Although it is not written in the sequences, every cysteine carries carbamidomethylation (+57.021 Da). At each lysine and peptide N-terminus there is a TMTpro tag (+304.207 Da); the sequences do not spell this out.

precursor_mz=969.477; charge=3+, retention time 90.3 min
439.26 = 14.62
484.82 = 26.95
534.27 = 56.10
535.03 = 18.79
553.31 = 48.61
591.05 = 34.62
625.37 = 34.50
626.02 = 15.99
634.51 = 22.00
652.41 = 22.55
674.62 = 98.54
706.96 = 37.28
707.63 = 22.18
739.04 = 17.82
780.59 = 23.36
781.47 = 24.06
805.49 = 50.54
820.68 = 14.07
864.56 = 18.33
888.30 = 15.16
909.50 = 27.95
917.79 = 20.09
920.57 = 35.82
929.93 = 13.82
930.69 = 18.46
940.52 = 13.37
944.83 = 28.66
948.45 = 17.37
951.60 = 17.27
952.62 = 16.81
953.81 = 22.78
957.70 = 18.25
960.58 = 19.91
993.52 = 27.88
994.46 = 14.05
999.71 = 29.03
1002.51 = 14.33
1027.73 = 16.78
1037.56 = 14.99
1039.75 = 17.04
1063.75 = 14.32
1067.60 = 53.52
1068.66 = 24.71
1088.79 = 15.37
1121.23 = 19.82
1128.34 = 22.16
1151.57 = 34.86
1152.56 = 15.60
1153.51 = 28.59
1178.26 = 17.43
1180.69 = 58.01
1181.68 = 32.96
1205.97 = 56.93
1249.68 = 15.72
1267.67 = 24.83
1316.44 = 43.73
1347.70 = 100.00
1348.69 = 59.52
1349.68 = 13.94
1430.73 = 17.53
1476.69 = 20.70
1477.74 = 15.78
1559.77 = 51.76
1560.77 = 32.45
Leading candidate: GGQEEYVLSYEPVNQQEVNYTR - 99%
Modifications: only the fixed ones
Calculated mass: 2905.4055 Da
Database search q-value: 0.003
Observed mass: 2905.409 Da
Ions assigned: 1347.70 = y11; 674.62 = y11 2+; 1348.69 = y11 isotope; 1180.69 = b8 or y19 2+; 534.27 = b7 2+; 1067.60 = b7; 1559.77 = b11; 805.49 = b5; 553.31 = y4; 1316.44 = b20 2+; 920.57 = y15 2+; 1151.57 = y9; 1560.77 = b11 isotope; 999.71 = b15 2+; 909.50 = y7; 1267.67 = b9; 1068.66 = b7 isotope; 781.47 = y6; 780.59 = b11 2+; 652.41 = y5; 1128.34 = b17 2+; 1476.69 = y12; 739.04 = y12 2+; 1430.73 = b10; 626.02 = y10 2+; 1477.74 = y12 isotope; 1249.68 = b9-H2O; 1152.56 = y9 isotope; 1037.56 = y8; 439.26 = y3; 1063.75 = b16 2+; 820.68 = y13 2+; 940.52 = a6

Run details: Sample from Rattus norvegicus. Experimental condition: material: neurointermediate lobe of pituitary; strain: Sprague Dawley; fraction: 12. Cleaved with trypsin. Precursors were fragmented using CID; instrument: Orbitrap Fusion Lumos. Fragment tolerance: 0.5 m/z.